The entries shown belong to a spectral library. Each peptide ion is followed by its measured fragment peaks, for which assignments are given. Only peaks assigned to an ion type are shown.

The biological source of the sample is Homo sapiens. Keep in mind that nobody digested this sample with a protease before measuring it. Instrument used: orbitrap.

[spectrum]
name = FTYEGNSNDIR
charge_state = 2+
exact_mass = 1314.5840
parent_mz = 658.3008
mass	height %	Annotation
120.081	37	imm. F
136.076	55	imm. Y
158.093	1	y_1-NH3
175.120	15	y_1
201.123	2	internal DI-CO
221.129	36	a_2
229.119	2	internal DI
231.114	11	b_2-H2O
237.124	13	internal TY-CO
247.108	2	internal TY-H2O
249.123	19	b_2
265.119	22	internal TY
288.204	48	y_2
293.114	12	internal YE
394.176	12	b_3-H2O
403.229	2	y_3
517.276	5	y_4
534.239	1	y_9 2+
604.307	15	y_5
701.322	1	y_6-NH3
718.346	10	y_6
758.344	10	y_7-NH3
775.367	100	y_7
886.402	9	y_8-H2O
887.388	8	y_8-NH3
904.414	68	y_8
1050.441	3	y_9-NH3
1067.475	79	y_9
1150.525	1	y_10-H2O
1168.527	11	y_10
Confidence: 99%

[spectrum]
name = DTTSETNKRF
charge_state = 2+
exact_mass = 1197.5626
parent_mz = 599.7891
mass	height %	Annotation
84.045	1	imm. E-H2O
84.081	1	imm. K-NH3
102.056	2	imm. E
189.087	13	a_2
199.071	7	b_2-H2O
203.102	1	internal TT
217.082	10	b_2
300.120	12	b_3-H2O
322.187	3	y_2
387.152	3	b_4-H2O
432.222	2	y_7-H2O 2+
450.282	1	y_3
533.271	1	y_9-H2O 2+
564.328	6	y_4
591.280	2	precursor-NH3 2+
665.374	25	y_5
794.413	18	y_6
863.435	2	y_7-H2O
864.425	1	y_7-NH3
881.451	57	y_7
964.487	14	y_8-H2O
965.476	1	y_8-NH3
982.497	60	y_8
1033.488	5	b_9
1083.539	17	y_9
1198.571	100	precursor
Confidence: 99%

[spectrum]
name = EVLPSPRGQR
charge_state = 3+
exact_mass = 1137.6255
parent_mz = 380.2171
mass	height %	Annotation
84.045	3	imm. E-H2O
86.097	27	imm. L/I
102.056	2	a_1
112.087	2	imm. R-NH3
157.097	2	internal PS-CO
175.119	8	y_1
185.092	2	internal PS
201.124	9	a_2
211.108	1	b_2-H2O
229.118	2	b_2
298.666	2	y_5-NH3 2+
350.696	9	y_6 2+
395.232	2	internal LPSP
505.301	1	y_9 2+
596.325	3	y_5-NH3
613.356	7	y_5
682.371	2	y_6-H2O
683.355	2	y_6-NH3
780.414	3	y_7-NH3
797.439	100	y_7
910.522	30	y_8
Confidence: 99%

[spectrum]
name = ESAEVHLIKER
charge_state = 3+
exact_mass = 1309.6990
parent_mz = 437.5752
mass	height %	Annotation
102.055	16	a_1
110.072	16	imm. H
112.087	1	imm. R-NH3
131.082	8	internal SA-CO
159.077	5	internal SA
173.093	6	internal AE-CO
175.119	14	y_1
189.088	5	a_2
199.072	10	b_2-H2O
201.088	11	internal AE
201.122	3	internal EV-CO
209.141	2	internal VH-CO
217.082	1	b_2
223.156	3	internal HL-CO
229.120	1	internal EV
237.135	10	internal VH
251.150	6	internal HL
270.109	3	b_3-H2O
288.120	2	b_3
304.162	6	y_2
348.166	6	internal EVH-H2O
350.219	5	internal VHL
364.234	1	internal HLI
365.549	4	y_9 3+
366.178	6	internal EVH
389.735	1	y_6-NH3 2+
399.153	2	b_4-H2O
415.231	1	y_3-NH3
432.257	21	y_3
479.263	2	internal EVHL
528.318	1	y_4-NH3
545.342	35	y_4
635.280	3	b_6-H2O
641.398	1	y_5-NH3
658.427	55	y_5
748.368	2	b_7-H2O
795.480	100	y_6
894.552	50	y_7
1005.585	74	y_8-H2O
1023.597	41	y_8
1076.620	2	y_9-H2O
1094.633	49	y_9
1163.658	3	y_10-H2O
1181.664	24	y_10
Confidence: 99%